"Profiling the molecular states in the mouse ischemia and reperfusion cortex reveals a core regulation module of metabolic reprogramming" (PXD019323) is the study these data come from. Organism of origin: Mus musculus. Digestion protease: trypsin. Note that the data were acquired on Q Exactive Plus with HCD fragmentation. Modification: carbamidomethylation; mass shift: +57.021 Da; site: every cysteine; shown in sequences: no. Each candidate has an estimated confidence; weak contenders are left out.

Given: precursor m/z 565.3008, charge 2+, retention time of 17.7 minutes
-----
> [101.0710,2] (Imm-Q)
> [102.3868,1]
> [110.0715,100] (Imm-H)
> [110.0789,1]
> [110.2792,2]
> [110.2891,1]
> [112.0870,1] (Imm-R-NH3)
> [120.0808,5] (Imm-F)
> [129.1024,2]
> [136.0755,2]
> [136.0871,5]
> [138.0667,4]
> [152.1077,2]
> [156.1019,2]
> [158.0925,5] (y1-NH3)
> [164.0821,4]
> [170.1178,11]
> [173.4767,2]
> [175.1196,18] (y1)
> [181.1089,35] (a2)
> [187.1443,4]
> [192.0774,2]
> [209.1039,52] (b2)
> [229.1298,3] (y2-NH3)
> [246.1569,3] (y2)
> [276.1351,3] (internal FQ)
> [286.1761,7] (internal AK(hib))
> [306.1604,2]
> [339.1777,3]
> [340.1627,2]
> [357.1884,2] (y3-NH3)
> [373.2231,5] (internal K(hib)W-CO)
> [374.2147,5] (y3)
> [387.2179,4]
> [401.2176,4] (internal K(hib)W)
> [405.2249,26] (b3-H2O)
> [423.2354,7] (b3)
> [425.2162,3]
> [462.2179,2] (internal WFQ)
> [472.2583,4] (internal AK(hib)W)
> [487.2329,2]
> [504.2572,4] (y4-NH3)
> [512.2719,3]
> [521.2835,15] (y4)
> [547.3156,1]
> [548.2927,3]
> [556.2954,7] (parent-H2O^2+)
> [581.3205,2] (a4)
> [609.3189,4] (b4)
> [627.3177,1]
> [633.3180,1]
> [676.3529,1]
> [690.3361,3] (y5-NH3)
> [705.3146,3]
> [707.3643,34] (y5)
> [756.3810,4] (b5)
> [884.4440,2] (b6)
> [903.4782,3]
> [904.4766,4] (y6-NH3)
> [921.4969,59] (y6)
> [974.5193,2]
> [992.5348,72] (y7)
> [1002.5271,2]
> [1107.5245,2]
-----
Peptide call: HAK(hib)WFQAR
Confidence in the match: 0.90
Modifications: hydroxyisobutyrylation on K3 | Calculated mass: 1128.5829 Da | Cleavages seen: 7 of 7 | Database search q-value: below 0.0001 | Observed mass: 1128.587 Da | Order not shown by the fragments: none